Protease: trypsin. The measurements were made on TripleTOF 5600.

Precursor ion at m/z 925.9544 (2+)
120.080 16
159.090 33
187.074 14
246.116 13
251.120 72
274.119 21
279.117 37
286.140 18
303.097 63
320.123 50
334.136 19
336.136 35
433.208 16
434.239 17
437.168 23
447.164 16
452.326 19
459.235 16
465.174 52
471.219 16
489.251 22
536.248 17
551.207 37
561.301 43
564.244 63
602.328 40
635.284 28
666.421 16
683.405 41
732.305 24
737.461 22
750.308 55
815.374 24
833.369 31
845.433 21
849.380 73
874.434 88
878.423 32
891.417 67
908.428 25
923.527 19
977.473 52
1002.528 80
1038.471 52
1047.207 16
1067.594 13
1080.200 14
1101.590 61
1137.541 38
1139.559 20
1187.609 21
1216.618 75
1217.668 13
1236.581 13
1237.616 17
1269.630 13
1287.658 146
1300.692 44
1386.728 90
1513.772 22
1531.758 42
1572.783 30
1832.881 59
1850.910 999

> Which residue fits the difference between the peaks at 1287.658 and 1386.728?
The residue matching the gap of 99.070 is valine (V), residue mass 99.068.

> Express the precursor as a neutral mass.
(m/z − 1.00728) × 2 = 1849.894 Da.

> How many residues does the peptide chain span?
Length: 17 residues.

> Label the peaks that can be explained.
y2 = 320.12 | y5 = 551.21 | y8 = 874.43 | y9 = 1002.53 | y10 = 1101.59 | y11 = 1216.62 | y12 = 1287.66 | y13 = 1386.73 | y15 = 1572.78 | b2 = 279.12 | b3 = 336.14 | b4 = 465.17 | b5 = 564.24 | b6 = 635.28 | b7 = 750.31 | b8 = 849.38 | b9 = 977.47 | b11 = 1187.61 | b12 = 1300.69 | y12-18 = 1269.63 | b4-18 = 447.16 | b7-18 = 732.31 | b15-18 = 1513.77 | a2 = 251.12 | internal-SW = 274.12 | internal-GEV = 286.14 | internal-FGEV = 433.21 | F immonium = 120.08 | W immonium = 159.09

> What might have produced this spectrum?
{"MFGEVADVKPLLSGSWD": "99%"}